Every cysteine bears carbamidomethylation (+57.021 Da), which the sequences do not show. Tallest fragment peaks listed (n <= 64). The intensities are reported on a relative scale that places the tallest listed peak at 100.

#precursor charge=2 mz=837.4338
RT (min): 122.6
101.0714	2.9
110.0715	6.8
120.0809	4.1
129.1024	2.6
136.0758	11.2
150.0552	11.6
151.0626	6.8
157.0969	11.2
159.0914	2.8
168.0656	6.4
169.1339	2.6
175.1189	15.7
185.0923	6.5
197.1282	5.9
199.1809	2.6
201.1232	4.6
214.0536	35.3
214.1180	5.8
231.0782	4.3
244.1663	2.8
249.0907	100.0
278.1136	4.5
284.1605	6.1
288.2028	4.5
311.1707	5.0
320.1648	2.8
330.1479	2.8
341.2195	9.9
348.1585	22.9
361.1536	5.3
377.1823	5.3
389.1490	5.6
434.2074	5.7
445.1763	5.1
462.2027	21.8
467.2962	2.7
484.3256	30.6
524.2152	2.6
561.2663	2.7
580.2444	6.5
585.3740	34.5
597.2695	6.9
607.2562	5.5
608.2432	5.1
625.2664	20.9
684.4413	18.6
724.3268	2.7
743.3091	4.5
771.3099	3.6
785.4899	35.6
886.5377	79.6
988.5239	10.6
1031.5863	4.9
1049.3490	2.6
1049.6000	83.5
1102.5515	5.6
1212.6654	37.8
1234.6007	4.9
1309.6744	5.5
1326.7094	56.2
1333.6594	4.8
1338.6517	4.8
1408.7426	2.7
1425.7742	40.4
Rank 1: TM(ox)VNYYTTVTPVLR (prob. 0.99)
Theoretical neutral mass: 1672.8494 Da
Precursor mass error: +2.2 ppm
Explained intensity: 82%
Backbone bonds with an ion: 11 of 13
Precursor neutral mass: 1672.853 Da
Peak assignments:
ion	m/z
Y immonium	136.08
int(PV-CO)	169.13
y_1	175.12
b_2-CH4SO	185.09
int(PV)	197.13
int(TV)	201.12
int(VN)	214.12
b_2-H2O	231.08
b_2	249.09
int(NY)	278.11
b_3-CH4SO	284.16
y_2	288.20
a_3	320.16
b_3-H2O	330.15
b_3	348.16
int(M(ox)VN)	361.15
int(VNY)	377.18
a_4	434.21
b_4-NH3	445.18
b_4	462.20
y_4-NH3	467.30
y_4	484.33
int(M(ox)VNY)	524.22
b_5-CH4SO	561.27
y_5	585.37
a_5	597.27
b_5-H2O	607.26
b_5-NH3	608.24
b_5	625.27
y_6	684.44
b_6-CH4SO	724.33
b_6-NH3	771.31
y_7	785.49
y_8	886.54
y_9-H2O	1031.59
y_9	1049.60
y_10	1212.67
y_11-NH3	1309.67
y_11	1326.71
y_12-NH3	1408.74
y_12	1425.77

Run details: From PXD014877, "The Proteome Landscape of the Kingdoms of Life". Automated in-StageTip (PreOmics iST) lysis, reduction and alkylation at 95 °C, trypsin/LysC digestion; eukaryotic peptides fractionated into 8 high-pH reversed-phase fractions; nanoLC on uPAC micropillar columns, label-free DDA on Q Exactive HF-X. Conditions of this sample: organism: Gallus gallus; fraction: high-pH fraction 7. Protease for the digest: trypsin. MS/MS fragmentation: HCD.